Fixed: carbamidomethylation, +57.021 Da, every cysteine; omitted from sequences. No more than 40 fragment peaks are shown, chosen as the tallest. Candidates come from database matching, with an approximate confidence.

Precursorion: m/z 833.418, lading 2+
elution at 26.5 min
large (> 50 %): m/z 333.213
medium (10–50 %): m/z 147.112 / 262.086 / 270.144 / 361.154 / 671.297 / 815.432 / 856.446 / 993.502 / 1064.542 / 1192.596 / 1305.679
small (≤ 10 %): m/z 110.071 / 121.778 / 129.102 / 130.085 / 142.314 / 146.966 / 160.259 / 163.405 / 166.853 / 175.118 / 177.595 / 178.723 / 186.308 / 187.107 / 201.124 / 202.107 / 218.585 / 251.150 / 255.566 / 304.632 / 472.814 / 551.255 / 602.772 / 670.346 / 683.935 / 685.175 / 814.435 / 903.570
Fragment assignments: 175.118 (y1 +R); 670.346 (y6); 856.446 (y8 +SV); 993.502 (y9 +H); 1064.542 (y10 +A); 1192.596 (y11 +Q); 1305.679 (y12 +L); 262.086 (b2 +TC); 361.154 (b3 +V); 110.071 (imm H)
Best hit: TCVLQAHSVGMHVAR (confidence 99%)
Modified residues: only the fixed ones; Formula: C69H116N24O20S2; Explained intensity: 35%; Cleavages seen: 8 of 14; Measured neutral mass: 1664.821 Da

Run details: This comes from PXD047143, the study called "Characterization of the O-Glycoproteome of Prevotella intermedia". The analysed material came from Prevotella intermedia ATCC 25611 = DSM 20706. The proteins underwent trypsin digestion. Spectrometer: Orbitrap Fusion Lumos.